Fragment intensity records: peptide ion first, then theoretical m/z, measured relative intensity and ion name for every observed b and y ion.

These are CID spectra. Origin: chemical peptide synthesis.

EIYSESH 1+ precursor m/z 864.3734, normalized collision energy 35
243.134 70 b2
372.151 160 y3
406.197 130 b3
459.183 490 y4
493.229 100 b4
622.247 999 y5
709.304 250 b6
735.331 240 y6

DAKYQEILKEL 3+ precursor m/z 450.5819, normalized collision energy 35
132.102 28 y1
187.071 83 b2
251.665 42 y4++
303.648 69 b5++
308.207 111 y5++
315.166 14 b3
368.169 319 b6++
372.729 14 y6++
389.239 153 y3
424.711 250 b7++
436.758 28 y7++
481.253 69 b8++
502.324 999 y4
518.290 42 y8++
545.301 28 b9++
582.337 305 y9++
606.288 69 b5
609.822 208 b10++
615.408 264 y5
617.856 28 y10++
735.331 416 b6
744.450 83 y6
848.415 42 b7

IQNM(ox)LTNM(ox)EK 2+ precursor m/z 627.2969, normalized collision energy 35
242.150 210 b2
276.155 30 y2
356.193 40 b3
423.191 70 y3
503.228 110 b4
506.726 160 y8++
537.234 200 y4
570.755 270 y9++
616.312 90 b5
638.281 250 y5
717.360 50 b6
751.365 210 y6
831.403 30 b7
898.401 130 y7
978.438 30 b8
1012.444 999 y8
1107.481 60 b9

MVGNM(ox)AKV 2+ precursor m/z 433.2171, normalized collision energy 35
231.116 290 b2
246.181 30 y2
288.138 10 b3
317.218 20 y3
367.697 30 y7++
374.678 110 b7++
402.181 50 b4
464.254 10 y4
549.216 20 b5
578.297 20 y5
620.253 80 b6
635.318 999 y6
734.387 140 y7
748.348 50 b7

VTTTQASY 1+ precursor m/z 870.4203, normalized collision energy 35
269.113 37 y2
302.171 49 b3
340.150 25 y3
403.219 37 b4
468.209 210 y4
531.277 456 b5
569.257 234 y5
602.314 999 b6
670.304 740 y6
689.346 592 b7

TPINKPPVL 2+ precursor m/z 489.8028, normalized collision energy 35
199.108 90 b2
312.192 130 b3
326.195 20 b6++
328.223 20 y3
374.721 100 b7++
390.753 170 y7++
424.255 689 b8++
425.276 270 y4
426.235 110 b4
439.279 999 y8++
553.371 140 y5
554.330 110 b5
651.382 20 b6
667.414 490 y6
748.435 10 b7
780.498 300 y7
847.504 90 b8
877.551 20 y8

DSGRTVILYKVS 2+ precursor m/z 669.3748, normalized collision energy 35
333.213 40 y3
496.277 30 y4
503.272 20 b9++
567.319 40 b10++
609.361 30 y5
611.861 150 y11++
616.854 999 b11++
729.389 90 b7
842.473 210 b8
1005.536 330 b9
1133.631 100 b10

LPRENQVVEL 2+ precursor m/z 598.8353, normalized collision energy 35
261.145 100 y2
360.213 80 y3
367.245 20 b3
369.698 20 b6++
419.233 120 b7++
459.281 20 y4
468.767 270 b8++
496.288 20 b4
533.288 999 b9++
542.293 50 y9++
610.331 20 b5
738.389 90 b6
837.458 360 b7
936.526 779 b8
1065.569 40 b9